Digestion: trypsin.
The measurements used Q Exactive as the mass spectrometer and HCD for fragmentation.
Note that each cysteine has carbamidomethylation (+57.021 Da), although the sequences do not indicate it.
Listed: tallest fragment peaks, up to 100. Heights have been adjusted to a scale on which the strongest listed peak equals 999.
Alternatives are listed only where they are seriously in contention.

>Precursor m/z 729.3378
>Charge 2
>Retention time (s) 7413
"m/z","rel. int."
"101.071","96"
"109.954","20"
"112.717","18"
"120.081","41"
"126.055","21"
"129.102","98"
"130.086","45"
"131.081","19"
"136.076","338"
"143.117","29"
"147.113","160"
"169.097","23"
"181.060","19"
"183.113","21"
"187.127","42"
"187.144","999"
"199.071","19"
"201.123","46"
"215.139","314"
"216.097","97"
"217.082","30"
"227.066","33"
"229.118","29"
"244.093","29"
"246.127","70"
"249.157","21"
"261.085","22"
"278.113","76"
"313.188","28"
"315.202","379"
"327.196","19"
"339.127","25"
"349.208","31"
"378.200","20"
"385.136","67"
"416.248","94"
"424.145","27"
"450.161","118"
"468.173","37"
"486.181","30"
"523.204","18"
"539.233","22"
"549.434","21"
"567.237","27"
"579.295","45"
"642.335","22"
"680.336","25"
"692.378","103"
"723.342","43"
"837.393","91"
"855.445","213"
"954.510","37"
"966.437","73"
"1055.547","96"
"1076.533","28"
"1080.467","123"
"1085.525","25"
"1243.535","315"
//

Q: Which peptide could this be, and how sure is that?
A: TIYNENCFTPAK (prob. 0.99)

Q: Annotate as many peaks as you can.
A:
* 120.081 = imm(F)
* 129.102 = y1-H2O
* 130.086 = y1-NH3
* 136.076 = imm(Y)
* 147.113 = y1
* 169.097 = internal-PA
* 187.144 = a2
* 201.123 = y2-NH3
* 215.139 = b2
* 216.097 = internal-NE-CO
* 244.093 = internal-NE
* 278.113 = internal-YN
* 315.202 = y3
* 378.200 = b3
* 416.248 = y4
* 723.342 = y6
* 837.393 = y7
* 966.437 = y8
* 1080.467 = y9
* 1243.535 = y10